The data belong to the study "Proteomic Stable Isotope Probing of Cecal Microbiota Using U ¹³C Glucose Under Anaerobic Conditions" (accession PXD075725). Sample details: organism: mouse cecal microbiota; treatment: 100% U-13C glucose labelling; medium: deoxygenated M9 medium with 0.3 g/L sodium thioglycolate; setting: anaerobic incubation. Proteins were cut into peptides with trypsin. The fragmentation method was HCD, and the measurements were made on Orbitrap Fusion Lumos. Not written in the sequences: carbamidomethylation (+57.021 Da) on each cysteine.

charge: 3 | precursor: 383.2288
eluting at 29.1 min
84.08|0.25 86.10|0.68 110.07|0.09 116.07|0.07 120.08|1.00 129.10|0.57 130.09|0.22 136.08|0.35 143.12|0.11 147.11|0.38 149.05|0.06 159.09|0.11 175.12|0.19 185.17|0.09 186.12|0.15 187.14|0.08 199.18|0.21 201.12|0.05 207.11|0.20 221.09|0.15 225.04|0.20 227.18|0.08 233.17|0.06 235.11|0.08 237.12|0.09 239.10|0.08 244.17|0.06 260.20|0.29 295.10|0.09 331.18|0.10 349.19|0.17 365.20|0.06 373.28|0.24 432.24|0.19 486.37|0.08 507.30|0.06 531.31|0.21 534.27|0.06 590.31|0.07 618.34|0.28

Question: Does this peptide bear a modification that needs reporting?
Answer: No, there is none to report.

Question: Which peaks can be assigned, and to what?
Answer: {"147.11": "y1 +K", "260.20": "y2 +L", "373.28": "y3 +L", "187.14": "y3^2", "486.37": "y4 +L", "186.12": "b2 +GK", "349.19": "b3 +Y", "129.10": "y1-H2O", "130.09": "y1-NH3", "331.18": "b3-H2O", "84.08": "immonium K-NH3", "86.10": "immonium L/I", "136.08": "immonium Y"}

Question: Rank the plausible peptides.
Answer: GKYPDTLLLK
Confidence in the match: 99%

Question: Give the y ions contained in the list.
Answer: y1, y2, y3 and y4.

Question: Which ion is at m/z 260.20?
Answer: The signal at m/z 260.20 is annotated y2: the last 2 residues (LK), charge 1+.